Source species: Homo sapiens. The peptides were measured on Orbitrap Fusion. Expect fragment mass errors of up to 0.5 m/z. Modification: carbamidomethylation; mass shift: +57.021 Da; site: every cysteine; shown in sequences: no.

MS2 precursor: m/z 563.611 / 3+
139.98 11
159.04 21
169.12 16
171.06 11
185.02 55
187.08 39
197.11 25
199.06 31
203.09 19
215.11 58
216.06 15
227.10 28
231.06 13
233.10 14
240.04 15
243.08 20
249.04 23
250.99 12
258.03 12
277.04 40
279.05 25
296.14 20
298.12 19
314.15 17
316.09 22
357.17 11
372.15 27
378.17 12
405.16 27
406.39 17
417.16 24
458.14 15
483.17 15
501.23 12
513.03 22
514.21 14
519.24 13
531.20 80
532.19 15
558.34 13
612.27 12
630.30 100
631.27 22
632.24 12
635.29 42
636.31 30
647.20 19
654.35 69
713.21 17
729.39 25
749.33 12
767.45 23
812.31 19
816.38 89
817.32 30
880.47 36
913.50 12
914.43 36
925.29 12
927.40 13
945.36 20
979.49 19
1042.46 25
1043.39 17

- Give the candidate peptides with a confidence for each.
  EIFEQPESVVNTMR[+10.0083]
Confidence: confident, 99%
Also possible: n/a

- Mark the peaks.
  y1 (185.02), a2 (215.11), b2 (243.08), y2-H2O (298.12), y2 (316.09), b3-H2O (372.15), y3 (417.16), b4-H2O (501.23), b4 (519.24), y4 (531.20), y4 13C (532.19), y5-H2O (612.27), y5 (630.30), y5 13C (631.27), b5 (647.20), y6 (729.39), y7 (816.38), y7 13C (817.32), y8 (945.36), y9 (1042.46), y9 13C (1043.39)

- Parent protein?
  Glutamine--fructose-6-phosphate aminotransferase [isomerizing] 1 (GFPT1, Q06210), residues 346 to 359.